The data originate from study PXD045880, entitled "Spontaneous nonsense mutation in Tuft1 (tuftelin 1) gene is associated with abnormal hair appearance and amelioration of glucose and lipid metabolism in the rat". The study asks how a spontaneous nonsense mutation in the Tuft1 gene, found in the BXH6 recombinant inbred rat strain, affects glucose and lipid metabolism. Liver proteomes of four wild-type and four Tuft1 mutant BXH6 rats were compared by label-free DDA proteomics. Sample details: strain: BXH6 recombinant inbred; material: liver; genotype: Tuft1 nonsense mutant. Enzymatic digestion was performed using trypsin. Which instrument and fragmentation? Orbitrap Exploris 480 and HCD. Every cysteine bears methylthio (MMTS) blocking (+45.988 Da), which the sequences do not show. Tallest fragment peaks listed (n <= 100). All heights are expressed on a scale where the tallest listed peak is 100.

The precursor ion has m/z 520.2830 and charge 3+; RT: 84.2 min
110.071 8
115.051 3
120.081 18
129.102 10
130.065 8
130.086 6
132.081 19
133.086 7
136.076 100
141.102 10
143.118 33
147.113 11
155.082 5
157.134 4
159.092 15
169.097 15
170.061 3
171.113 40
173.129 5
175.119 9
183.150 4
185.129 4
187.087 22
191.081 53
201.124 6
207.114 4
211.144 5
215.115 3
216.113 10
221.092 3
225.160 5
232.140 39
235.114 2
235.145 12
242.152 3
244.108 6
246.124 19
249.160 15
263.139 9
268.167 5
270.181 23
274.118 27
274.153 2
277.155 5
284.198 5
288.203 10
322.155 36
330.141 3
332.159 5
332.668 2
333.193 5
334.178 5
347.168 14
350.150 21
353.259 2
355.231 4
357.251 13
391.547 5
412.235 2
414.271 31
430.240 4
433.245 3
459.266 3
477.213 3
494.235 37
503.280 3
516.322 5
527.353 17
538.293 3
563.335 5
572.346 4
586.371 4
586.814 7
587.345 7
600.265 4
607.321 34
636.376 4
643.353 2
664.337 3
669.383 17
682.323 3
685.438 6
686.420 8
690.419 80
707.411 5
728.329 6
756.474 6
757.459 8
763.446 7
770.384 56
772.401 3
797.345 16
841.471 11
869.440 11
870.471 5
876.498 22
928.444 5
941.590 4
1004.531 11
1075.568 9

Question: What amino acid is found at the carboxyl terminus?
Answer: That is arginine (R).

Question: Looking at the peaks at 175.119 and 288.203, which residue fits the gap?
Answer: gap=113.084; residue=leucine or isoleucine (L/I); residue mass=113.084

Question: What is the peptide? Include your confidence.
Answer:
#1 SWLPAYATPHFIR | 90%

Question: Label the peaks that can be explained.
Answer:
  110.071 H immonium
  120.081 F immonium
  136.076 Y immonium
  159.092 W immonium
  175.119 y1
  246.124 a2
  274.118 b2
  288.203 y2
  332.159 internal PAY
  391.547 y10³⁺
  412.235 y7-H2O²⁺
  586.814 y10²⁺
  643.353 y11²⁺
  669.383 y5
  841.471 y7
  1004.531 y8
  1075.568 y9